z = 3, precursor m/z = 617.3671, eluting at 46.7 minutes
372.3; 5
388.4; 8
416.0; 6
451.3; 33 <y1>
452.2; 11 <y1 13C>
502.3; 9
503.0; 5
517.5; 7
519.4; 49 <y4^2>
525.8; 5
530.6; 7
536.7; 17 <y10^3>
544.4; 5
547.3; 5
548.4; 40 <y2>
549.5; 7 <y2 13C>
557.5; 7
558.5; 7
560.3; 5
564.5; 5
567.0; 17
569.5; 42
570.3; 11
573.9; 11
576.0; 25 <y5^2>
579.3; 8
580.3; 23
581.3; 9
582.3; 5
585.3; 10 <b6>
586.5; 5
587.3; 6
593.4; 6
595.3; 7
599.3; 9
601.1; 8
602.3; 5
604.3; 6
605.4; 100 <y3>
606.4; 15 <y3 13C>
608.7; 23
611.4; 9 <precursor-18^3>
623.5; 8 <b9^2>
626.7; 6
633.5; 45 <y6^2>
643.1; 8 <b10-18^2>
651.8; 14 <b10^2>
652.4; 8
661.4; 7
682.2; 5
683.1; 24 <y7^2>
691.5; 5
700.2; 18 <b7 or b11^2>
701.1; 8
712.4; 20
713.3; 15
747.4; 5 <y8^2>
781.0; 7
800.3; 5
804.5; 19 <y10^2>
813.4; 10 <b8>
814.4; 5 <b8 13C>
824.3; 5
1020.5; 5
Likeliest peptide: LEGGEVDLK(tmtpro)GPK(tmtpro), 99%
Mods: a TMTpro tag on K9 and a TMTpro tag on K12
Calculated mass: 1849.0806 Da
Mass error: -0.6 ppm
Explained intensity: 55%
Backbone bonds with an ion: 9 of 11
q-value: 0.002
Species: Homo sapiens
Neutral mass: 1849.079 Da
Order not shown by the fragments: L1-E2

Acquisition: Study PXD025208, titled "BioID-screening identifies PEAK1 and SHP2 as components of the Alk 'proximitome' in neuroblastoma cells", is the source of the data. In terms of species, the sample is from Homo sapiens. Streptavidin pull-down of biotinylated proteins, on-bead LysC/trypsin digestion, TMTpro 16-plex labelling, high-pH reversed-phase fractionation into 5 fractions; nanoLC C18 on Orbitrap Fusion Lumos, SPS-MS3 reporter quantitation. The proteins were cleaved with trypsin. The spectra come from Orbitrap Fusion Lumos, and fragmentation was by CID. Fragments were measured at unit resolution, so match them within 0.5 m/z.